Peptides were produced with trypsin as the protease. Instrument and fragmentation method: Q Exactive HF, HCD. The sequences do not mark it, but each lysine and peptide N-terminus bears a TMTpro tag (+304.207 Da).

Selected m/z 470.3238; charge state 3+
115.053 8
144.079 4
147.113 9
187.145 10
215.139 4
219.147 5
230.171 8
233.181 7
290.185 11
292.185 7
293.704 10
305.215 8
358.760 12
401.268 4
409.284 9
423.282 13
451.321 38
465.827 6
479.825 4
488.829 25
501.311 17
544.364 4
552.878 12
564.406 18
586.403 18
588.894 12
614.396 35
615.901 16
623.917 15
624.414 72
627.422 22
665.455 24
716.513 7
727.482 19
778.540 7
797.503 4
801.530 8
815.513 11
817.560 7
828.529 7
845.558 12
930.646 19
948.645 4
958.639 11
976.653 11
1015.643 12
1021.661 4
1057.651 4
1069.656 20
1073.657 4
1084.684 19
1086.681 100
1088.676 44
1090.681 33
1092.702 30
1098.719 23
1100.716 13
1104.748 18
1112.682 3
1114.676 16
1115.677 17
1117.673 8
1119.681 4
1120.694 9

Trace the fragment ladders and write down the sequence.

The 3+ precursor at m/z 470.3238 corresponds to a neutral mass of 1407.950 Da.

y series read C-terminus first; origin at water plus a proton (19.018):
y1 451.321: +432.303 = K(+304.21)
y2 564.406: +113.085 = L/I
y3 665.455: +101.049 = T
y4 778.540: +113.085 = L/I
y6 948.645: +170.105 = maybe A + V, or G + L/I; order not shown
The whole peptide (MH+) lies 460.31 above the last y ion, matching R with the terminal +304.21

b ladder as read from the N-terminus, with a proton (1.007) as the base:
b? 845.558: +844.551 = an unread stretch
b? 958.639: +113.081 = L/I
From the last b ion to the whole peptide (MH+, less water): 432.31 = K(+304.21)

Partial sequence: R(170.105 Da)LTLK. Mass does not tell L from I, so L stands for either.

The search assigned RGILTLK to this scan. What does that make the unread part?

GI accounts for the 170.105 gap (calc. 170.106).
Peptide mass: 1407.942 Da (calculated).

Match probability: 99%
Ions assigned:
ion	m/z
cleaved tag	305.215
b5++	423.282
y1+	451.321
b6++	479.825
b2-NH3+	501.311
y2+	564.406
b3-NH3+	614.396
y3+	665.455
b4-NH3+	727.482
y4+	778.540
a5+	817.560
b5-NH3+	828.529
b5+	845.558
a6+	930.646
y6+	948.645
b6+	958.639